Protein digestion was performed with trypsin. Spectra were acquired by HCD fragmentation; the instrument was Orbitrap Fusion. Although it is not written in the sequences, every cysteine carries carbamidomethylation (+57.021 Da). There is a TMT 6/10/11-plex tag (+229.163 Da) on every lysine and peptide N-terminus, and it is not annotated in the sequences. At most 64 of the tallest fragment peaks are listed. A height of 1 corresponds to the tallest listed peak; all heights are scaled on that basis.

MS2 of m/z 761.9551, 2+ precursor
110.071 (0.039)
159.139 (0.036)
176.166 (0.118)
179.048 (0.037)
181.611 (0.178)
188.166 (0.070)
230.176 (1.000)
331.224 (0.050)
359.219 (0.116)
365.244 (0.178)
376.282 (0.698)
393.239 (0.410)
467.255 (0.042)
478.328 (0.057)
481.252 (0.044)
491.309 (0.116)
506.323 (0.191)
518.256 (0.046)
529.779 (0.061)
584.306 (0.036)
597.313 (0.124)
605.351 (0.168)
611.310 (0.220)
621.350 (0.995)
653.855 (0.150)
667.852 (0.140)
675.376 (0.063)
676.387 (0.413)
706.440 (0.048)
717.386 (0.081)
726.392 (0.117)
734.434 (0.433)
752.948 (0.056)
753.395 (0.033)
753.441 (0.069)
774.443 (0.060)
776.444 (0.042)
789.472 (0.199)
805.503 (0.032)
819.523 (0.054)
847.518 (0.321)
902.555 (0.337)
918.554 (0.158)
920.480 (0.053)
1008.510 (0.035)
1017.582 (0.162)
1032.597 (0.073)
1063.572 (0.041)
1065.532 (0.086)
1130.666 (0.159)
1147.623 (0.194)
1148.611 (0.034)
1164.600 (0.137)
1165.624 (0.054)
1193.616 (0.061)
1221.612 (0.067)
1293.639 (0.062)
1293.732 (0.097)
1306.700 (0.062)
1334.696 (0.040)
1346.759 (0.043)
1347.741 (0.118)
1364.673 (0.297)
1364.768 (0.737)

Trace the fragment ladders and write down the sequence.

The uncharged mass of the precursor at m/z 761.9551 (2+) is 1521.896 Da.

With water plus a proton (19.018) as the starting point, the y ladder from the C-terminus reads:
y1 376.282: +357.264 = K(+229.16)
y2 491.309: +115.027 = D
y3 605.351: +114.042 = N
y4 676.387: +71.036 = A
y5 789.472: +113.085 = L/I
y6 902.555: +113.083 = L/I
y7 1017.582: +115.027 = D
y8 1130.666: +113.084 = L/I
Beyond the last y ion, up to the whole peptide (MH+): 392.24 = Y with the terminal +229.16

With a proton (1.007) as the starting point, the b ladder from the N-terminus reads:
b1 393.239: +392.232 = Y with the terminal +229.16
b2 506.323: +113.084 = L/I
b3 621.350: +115.027 = D
b4 734.434: +113.084 = L/I
b5 847.518: +113.084 = L/I
b6 918.554: +71.036 = A
b7 1032.597: +114.043 = N
b8 1147.623: +115.026 = D
From the final b ion to the full peptide (MH+, water subtracted): 357.27 = K(+229.16)

Assigned peptide YLDLIANDK, theoretical mass 1521.881 Da. These steps cannot tell L from I.

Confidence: near certain, 99%
Assigned peaks: a1 at 365.244; y1 at 376.282; b1 at 393.239; a2 at 478.328; y2 at 491.309; b2 at 506.323; y3 at 605.351; b3 at 621.350; y4 at 676.387; a4 at 706.440; b4 at 734.434; precursor-H2O^2 at 752.948; precursor-NH3^2 at 753.441; y5 at 789.472; a5 at 819.523; b5 at 847.518; y6 at 902.555; b6 at 918.554; y7 at 1017.582; b7 at 1032.597; y8 at 1130.666; b8 at 1147.623